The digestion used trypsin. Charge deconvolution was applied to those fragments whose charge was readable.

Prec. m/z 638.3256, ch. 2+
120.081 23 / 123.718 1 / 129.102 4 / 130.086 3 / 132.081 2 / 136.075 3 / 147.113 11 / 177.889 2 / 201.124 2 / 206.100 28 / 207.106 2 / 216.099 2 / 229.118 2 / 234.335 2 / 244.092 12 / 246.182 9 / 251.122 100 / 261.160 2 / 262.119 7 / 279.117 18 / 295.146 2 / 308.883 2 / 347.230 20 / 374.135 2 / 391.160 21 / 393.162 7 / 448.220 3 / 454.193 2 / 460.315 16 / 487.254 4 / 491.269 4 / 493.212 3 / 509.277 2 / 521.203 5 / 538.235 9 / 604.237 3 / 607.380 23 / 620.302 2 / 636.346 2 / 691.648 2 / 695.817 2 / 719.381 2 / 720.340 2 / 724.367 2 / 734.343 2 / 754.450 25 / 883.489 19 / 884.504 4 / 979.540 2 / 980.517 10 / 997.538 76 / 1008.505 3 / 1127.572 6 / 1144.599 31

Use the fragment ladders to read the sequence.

Neutral precursor mass: 1274.637 Da, from m/z 638.3256 at charge 2+.

y ions read from the C-terminal end; the starting point is water plus a proton (19.018):
y1 147.113: +128.095 = K
y2 246.182: +99.069 = V
y3 347.230: +101.048 = T
y4 460.315: +113.085 = L/I
y5 607.380: +147.065 = F
y6 754.450: +147.070 = F
y7 883.489: +129.039 = E
y8 997.538: +114.049 = N
y9 1144.599: +147.061 = F
Subtract the last y ion from the whole peptide (MH+): 131.04 = M

From the N-terminus, the b series, with one proton (1.007) as its origin:
b2 279.117: +278.110 = a gap consistent with D + Y, or F + M
b3 393.162: +114.045 = N

Spectrum assigned to MFNEFFLTVK (calc. 1274.637 Da). The ladders do not distinguish L from I.

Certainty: confident
Explained peaks: 120.081 (imm. F), 129.102 (y1-H2O), 130.086 (y1-NH3), 147.113 (y1), 201.124 (internal TV), 216.099 (internal NE-CO), 244.092 (internal NE), 246.182 (y2), 251.122 (a2), 261.160 (internal FL), 262.119 (internal FN), 279.117 (b2), 295.146 (internal FF), 347.230 (y3), 391.160 (internal FNE), 393.162 (b3), 460.315 (y4), 509.277 (internal FFLT), 538.235 (internal FNEF), 607.380 (y5), 754.450 (y6), 883.489 (y7), 980.517 (y8-NH3), 997.538 (y8), 1127.572 (y9-NH3), 1144.599 (y9)